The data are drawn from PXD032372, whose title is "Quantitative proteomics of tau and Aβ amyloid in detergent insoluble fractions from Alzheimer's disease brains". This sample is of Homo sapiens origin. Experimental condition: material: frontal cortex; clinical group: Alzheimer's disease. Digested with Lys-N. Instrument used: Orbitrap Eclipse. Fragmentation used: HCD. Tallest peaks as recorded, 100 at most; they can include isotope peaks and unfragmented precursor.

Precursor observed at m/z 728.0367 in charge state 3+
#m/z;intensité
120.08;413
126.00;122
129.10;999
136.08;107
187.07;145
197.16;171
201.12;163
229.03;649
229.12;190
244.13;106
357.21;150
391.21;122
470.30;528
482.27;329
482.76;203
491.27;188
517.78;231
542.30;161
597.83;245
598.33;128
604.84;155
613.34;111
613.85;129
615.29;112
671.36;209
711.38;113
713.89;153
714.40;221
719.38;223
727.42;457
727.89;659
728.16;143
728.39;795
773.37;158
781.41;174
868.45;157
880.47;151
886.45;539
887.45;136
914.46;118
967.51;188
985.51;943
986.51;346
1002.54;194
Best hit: KQADVPAAVTAAAATTPAAEDAAA
Confidence in the match: 0.60
Also possible: another sequence or form (0.40)
Neutral mass: 2181.088 Da
Identified fragments: 542.30 -> b5; 781.41 -> b8; 391.21 -> b8(2+); 880.47 -> b9; 491.27 -> b10(2+); 597.83 -> b13(2+); 120.08 -> b2-H2O(2+); 482.27 -> b10-H2O(2+); 517.78 -> b11-H2O(2+); 244.13 -> int TAA; 482.76 -> b10-H2O(2+) iso1